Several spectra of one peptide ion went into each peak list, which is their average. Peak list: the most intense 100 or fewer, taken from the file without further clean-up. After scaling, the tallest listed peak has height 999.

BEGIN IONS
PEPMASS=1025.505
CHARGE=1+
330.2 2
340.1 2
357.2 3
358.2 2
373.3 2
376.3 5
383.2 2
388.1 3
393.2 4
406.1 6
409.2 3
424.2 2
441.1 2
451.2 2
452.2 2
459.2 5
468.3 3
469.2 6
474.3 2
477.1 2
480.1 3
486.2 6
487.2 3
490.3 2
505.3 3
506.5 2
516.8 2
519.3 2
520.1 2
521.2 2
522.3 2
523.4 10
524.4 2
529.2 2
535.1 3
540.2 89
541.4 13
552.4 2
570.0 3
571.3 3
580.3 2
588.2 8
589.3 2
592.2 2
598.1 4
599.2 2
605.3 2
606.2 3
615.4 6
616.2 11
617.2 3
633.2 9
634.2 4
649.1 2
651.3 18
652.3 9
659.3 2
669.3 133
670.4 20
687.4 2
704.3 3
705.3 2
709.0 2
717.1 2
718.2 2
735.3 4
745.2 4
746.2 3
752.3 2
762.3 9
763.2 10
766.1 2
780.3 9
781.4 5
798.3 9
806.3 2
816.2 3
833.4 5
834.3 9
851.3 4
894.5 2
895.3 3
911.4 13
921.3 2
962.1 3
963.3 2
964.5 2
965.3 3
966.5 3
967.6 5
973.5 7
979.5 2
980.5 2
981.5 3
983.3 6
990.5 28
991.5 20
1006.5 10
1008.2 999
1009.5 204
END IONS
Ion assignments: 540.2 [y4] | 669.3 [y5] | 670.4 [y5 isotope]
Sequence: NLEEFFAR
Posterior probability: 0.90
Modified residues: none
Chemical formula: C47H68N12O14
Calculated monoisotopic mass: 1024.4978 Da
Explained intensity: 13%
Bond coverage: 2 of 7
Organism: Escherichia coli
Residues whose order the peaks leave open: N1-E3, F5-R8

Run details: Sampled organism(s): Escherichia coli. Fragmentation mode: CID. The fragment scans are low resolution (about ±0.5 m/z).